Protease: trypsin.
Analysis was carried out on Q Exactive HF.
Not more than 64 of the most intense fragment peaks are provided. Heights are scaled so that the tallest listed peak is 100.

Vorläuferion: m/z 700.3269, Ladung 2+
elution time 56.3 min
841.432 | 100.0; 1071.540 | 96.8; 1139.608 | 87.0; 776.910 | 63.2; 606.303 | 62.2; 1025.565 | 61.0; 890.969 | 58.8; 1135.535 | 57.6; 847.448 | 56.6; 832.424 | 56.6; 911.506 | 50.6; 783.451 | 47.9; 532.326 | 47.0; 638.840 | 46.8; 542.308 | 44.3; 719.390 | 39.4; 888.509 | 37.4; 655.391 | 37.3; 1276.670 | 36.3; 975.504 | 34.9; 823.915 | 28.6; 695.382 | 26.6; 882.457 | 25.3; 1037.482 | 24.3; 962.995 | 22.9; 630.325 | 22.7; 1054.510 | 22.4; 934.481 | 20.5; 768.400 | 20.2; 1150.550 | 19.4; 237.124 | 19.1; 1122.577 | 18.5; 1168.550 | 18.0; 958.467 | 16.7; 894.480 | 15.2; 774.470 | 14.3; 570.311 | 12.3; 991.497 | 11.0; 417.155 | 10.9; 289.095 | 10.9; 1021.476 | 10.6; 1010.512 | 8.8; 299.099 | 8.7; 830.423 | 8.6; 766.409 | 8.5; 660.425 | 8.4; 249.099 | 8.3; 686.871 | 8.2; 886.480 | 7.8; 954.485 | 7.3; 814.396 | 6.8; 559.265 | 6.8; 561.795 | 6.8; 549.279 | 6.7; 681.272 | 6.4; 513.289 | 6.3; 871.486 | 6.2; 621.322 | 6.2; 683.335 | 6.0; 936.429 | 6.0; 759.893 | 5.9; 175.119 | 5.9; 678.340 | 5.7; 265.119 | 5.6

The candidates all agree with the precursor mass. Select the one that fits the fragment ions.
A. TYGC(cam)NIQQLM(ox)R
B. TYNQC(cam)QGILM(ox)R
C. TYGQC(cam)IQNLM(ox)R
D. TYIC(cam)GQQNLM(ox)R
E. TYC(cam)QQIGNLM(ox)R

E, which is TYC(cam)QQIGNLM(ox)R. How many b and y ions match? 3 for A, 4 for B, 4 for C, 4 for D and 9 for E.

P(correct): 0.99
Explained peaks: [(175.119, "y1"), (549.279, "y4"), (606.303, "y5"), (719.390, "y6"), (847.448, "y7"), (975.504, "y8"), (1135.535, "y9"), (265.119, "b2"), (681.272, "b5"), (542.308, "y5-CH4SO"), (655.391, "y6-CH4SO"), (783.451, "y7-CH4SO"), (830.423, "y7-NH3"), (911.506, "y8-CH4SO"), (1071.540, "y9-CH4SO"), (237.124, "a2")]